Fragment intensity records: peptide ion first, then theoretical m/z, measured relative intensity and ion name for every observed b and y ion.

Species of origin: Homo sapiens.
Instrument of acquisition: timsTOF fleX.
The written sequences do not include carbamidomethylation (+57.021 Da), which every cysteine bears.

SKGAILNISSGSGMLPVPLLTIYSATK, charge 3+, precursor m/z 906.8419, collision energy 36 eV
652.34	931	b14(2+)
708.88	876	b15(2+)
874.49	602	y17(2+)
896.51	534	y8
912.01	999	b19(2+)
918.00	739	y18(2+)
968.55	137	b20(2+)
971.55	150	b10
1009.59	329	y9
1019.07	150	b21(2+)
1028.57	150	b11
1075.62	698	b22(2+)
1106.65	506	y10
1115.61	588	b12
1131.62	671	y22(2+)
1172.63	301	b13

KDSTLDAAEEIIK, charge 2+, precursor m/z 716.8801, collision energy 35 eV
660.32	928	b6
731.36	262	b7
888.47	999	y8
931.44	833	b9
1001.55	309	y9
1060.48	547	b10

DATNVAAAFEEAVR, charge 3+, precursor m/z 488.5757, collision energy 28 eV
411.21	316	y7(2+)
714.34	341	b8
750.38	139	y6
821.42	999	y7
892.45	266	y8
963.49	519	y9

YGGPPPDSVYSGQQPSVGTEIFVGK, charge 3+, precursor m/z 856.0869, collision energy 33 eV
684.30	999	b7
767.40	950	y15(2+)
870.40	164	b9
898.46	753	y17(2+)
1033.46	753	b10
1036.57	426	y10
1048.02	688	y20(2+)
1120.49	852	b11
1133.62	688	y11

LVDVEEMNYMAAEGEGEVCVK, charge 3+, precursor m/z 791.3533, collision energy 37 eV
539.25	114	y10(2+)
634.32	522	y5
820.39	545	y7
877.41	511	y8
930.42	431	b8
1006.45	999	y9
1077.49	295	y10
1093.49	261	b9
1148.53	272	y11

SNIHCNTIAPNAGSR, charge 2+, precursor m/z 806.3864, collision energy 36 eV
886.47	465	y9
940.43	861	b8
1000.52	999	y10
1011.47	207	b9
1160.55	413	y11

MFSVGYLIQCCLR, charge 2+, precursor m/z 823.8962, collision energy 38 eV
849.41	132	y6
911.47	421	b8
962.49	265	y7
1039.53	156	b9
1125.55	289	y8
1182.58	999	y9